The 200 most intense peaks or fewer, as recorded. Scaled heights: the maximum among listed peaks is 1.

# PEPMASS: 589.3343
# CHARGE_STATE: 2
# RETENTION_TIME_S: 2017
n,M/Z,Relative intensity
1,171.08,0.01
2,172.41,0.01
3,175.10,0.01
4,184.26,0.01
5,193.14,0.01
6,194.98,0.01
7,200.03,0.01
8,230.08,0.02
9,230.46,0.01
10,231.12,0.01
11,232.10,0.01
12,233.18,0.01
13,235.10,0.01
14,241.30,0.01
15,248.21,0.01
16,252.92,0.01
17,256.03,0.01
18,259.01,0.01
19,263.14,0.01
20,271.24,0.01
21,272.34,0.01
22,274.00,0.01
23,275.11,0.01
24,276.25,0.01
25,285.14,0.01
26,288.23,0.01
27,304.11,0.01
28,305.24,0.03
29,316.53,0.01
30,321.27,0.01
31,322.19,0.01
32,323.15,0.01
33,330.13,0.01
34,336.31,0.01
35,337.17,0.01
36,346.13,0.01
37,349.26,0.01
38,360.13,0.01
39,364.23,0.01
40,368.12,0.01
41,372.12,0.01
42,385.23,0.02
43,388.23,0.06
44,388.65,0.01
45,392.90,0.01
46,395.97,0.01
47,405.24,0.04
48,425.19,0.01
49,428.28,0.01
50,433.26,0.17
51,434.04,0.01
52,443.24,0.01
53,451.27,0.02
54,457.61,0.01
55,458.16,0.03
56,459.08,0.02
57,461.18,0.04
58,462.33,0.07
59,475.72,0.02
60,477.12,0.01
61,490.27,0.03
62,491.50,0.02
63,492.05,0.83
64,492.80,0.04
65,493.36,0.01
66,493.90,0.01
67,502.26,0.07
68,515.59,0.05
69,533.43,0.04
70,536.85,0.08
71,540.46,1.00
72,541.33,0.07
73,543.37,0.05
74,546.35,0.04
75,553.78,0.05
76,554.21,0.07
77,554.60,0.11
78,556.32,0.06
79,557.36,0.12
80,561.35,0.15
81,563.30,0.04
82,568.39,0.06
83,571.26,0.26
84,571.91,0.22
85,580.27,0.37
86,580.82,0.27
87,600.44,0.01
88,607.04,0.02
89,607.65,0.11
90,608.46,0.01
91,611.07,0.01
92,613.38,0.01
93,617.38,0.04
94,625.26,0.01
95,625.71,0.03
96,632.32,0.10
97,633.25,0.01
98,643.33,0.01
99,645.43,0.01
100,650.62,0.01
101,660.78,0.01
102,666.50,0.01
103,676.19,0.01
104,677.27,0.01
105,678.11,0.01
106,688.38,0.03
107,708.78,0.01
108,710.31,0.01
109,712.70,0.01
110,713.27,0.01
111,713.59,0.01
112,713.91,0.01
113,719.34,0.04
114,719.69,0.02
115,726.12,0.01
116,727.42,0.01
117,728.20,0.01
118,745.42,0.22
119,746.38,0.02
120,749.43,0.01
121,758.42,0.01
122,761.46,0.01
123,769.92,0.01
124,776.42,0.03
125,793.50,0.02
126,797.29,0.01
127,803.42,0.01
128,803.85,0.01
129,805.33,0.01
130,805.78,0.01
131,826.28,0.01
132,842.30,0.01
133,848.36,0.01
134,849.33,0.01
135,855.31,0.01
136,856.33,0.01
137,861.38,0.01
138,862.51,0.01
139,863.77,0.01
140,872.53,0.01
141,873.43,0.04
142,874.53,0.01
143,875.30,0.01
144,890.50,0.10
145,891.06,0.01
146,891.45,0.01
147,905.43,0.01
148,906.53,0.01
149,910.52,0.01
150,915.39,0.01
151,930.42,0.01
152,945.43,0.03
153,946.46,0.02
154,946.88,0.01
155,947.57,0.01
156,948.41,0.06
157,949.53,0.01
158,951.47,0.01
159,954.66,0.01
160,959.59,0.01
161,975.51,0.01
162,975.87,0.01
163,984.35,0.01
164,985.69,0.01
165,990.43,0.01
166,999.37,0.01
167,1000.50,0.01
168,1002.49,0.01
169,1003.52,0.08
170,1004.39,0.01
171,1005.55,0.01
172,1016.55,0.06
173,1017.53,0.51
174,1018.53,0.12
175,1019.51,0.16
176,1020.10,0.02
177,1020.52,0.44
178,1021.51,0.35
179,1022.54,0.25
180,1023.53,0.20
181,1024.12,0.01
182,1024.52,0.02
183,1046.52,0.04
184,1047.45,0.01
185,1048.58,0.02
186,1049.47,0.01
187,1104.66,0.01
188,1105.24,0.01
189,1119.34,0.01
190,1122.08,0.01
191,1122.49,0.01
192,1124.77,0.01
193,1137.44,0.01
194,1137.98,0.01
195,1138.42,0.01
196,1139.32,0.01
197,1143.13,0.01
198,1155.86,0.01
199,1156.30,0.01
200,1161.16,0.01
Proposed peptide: (tmtpro)-QGAASGNLR
Estimated confidence: very high, 99%
Modified residues: a TMTpro tag on the N-terminus | Molecular formula: C42[13C]7H85N15[15N]2O16 | Theoretical neutral mass: 1176.6536 Da | Share of listed intensity explained: 20% | Bonds covered: 8 of 8 | Protein: Tellurium resistance protein TerA (KY5_2440c, A0A291Q7C8) | Order not fixed by the main ion series: none
Assignments:
230.08	y4++
405.24	a1
433.26	b1
462.33	a2
490.27	b2
533.43	a3
543.37	b3-H2O
546.35	y5
561.35	b3
580.27	precursor-H2O++
617.38	y6
632.32	b4
633.25	b4 13C
688.38	y7
719.34	b5
745.42	y8
746.38	y8 13C
776.42	b6
873.43	b7-NH3
874.53	b7-NH3 13C
890.50	b7
1003.52	b8
1004.39	b8 13C

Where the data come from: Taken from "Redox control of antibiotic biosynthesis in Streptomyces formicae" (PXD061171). The material is from Streptomyces formicae. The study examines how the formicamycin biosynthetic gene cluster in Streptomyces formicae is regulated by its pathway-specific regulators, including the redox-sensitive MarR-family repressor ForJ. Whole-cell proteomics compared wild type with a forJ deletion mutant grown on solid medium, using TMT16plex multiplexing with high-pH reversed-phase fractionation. Sample details: material: whole-cell biomass; medium: SFM agar; time: 5 days growth. Proteolysis was carried out with trypsin. Fragmentation: CID; instrument: Orbitrap Eclipse. Fragment tolerance: 0.5 m/z.